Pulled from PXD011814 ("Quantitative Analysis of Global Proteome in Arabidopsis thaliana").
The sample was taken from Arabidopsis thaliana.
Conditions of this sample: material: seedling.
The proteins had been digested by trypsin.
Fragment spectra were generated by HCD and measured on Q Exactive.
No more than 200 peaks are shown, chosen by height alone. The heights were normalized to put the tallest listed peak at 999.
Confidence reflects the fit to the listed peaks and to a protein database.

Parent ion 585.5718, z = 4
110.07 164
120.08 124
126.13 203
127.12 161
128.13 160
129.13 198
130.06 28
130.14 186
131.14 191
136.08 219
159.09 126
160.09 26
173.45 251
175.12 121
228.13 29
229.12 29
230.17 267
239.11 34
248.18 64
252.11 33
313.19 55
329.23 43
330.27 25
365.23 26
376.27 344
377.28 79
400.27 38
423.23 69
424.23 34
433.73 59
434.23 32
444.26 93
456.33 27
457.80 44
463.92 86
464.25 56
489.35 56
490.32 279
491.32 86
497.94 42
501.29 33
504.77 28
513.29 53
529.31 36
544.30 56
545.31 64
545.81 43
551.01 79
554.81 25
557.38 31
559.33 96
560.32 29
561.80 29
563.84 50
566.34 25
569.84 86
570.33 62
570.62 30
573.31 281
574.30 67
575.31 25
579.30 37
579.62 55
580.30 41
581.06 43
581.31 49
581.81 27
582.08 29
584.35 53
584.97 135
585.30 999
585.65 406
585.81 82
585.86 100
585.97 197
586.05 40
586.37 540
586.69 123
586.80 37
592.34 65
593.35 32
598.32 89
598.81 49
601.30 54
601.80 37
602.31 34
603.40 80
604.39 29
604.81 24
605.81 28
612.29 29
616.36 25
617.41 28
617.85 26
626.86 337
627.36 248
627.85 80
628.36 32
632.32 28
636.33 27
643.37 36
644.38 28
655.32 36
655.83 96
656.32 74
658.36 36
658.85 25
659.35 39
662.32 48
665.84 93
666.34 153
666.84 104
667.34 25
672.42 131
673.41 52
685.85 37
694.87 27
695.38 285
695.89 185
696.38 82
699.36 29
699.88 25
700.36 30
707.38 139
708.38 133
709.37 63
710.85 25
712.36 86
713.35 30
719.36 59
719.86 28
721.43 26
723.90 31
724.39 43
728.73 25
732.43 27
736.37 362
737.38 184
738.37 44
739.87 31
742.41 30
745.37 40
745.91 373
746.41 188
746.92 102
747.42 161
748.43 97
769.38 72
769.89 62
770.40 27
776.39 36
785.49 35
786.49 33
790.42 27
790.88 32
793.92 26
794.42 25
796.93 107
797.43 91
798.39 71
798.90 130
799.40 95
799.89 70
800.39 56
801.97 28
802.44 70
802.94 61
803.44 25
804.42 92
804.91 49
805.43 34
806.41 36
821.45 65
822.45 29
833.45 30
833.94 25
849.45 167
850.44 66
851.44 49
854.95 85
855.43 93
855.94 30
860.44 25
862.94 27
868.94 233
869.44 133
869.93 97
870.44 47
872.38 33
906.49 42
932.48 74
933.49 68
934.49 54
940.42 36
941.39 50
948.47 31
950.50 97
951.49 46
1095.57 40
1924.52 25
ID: unidentified